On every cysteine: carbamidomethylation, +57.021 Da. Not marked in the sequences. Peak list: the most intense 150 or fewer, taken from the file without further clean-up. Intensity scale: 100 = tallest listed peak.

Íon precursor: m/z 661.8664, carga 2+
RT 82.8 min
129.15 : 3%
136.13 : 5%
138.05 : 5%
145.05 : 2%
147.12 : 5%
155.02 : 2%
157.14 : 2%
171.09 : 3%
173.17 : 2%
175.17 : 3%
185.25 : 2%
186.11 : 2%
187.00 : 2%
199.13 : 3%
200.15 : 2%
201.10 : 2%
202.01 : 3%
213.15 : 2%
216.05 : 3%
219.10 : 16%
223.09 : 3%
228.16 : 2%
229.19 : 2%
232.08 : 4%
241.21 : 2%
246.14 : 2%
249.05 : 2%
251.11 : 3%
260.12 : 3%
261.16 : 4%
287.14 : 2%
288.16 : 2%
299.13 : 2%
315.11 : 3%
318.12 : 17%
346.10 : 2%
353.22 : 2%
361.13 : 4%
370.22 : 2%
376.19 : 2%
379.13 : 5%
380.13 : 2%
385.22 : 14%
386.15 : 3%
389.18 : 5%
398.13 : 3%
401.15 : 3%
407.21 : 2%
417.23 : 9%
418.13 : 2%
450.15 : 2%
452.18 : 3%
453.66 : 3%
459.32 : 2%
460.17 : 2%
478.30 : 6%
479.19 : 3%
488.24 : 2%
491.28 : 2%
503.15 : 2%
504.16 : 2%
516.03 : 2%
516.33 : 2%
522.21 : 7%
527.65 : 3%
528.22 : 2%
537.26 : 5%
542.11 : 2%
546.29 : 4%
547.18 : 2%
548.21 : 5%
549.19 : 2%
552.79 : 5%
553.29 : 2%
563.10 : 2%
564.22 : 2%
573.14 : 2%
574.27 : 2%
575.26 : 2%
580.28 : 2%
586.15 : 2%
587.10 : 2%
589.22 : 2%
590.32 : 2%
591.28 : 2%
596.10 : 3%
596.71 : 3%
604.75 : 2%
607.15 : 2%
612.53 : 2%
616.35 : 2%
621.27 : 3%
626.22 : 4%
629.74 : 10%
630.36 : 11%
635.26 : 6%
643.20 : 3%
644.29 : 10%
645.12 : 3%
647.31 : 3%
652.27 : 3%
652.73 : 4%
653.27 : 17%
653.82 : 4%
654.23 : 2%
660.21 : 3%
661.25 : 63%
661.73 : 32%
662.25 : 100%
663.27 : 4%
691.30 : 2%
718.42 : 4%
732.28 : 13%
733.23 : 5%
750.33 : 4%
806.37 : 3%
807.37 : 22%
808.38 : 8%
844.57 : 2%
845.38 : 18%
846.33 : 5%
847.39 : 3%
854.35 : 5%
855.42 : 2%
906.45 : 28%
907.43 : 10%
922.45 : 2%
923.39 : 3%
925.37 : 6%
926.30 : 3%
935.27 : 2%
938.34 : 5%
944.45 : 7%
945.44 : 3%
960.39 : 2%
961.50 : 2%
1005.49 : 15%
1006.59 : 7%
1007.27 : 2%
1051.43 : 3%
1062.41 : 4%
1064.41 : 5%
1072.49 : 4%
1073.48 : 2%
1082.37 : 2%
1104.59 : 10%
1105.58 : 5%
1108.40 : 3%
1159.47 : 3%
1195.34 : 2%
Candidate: AM[+15.9949]VVVGDLHPLR
How sure: 0.99
Modifications: oxidation on M2
Mass error: +0.5 ppm
Share of listed intensity explained: 29%
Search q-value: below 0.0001
Source protein: Ribosome biogenesis protein SLX9 homolog (Slx9, P58468)
Residues: 125-136
Organism: Mus musculus
Observed mass: 1321.718 Da
Residues the ladder does not order: A1-M2
What each peak is: {"157.14": "y1-18", "175.17": "y1", "219.10": "b2", "288.16": "y2", "318.12": "b3", "385.22": "y3", "386.15": "y3 M+1", "389.18": "a4", "417.23": "b4", "418.13": "b4 M+1", "453.66": "y8(2+)", "488.24": "a5", "516.33": "b5", "522.21": "y4", "552.79": "y10(2+)", "635.26": "y5", "653.27": "precursor-18(2+)", "750.33": "y6", "807.37": "y7", "808.38": "y7 M+1", "906.45": "y8", "907.43": "y8 M+1", "938.34": "b9", "1005.49": "y9", "1006.59": "y9 M+1", "1104.59": "y10", "1105.58": "y10 M+1"}

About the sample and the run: This one is from Mus musculus. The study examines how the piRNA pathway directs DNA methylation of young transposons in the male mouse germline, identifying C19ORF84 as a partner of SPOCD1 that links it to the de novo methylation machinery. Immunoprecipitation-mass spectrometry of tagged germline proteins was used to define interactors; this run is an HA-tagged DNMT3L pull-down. Digestion was done with trypsin. MS instrument: Orbitrap Fusion Lumos | fragmentation: HCD. Fragment masses are of low resolution, good to about 0.5 m/z.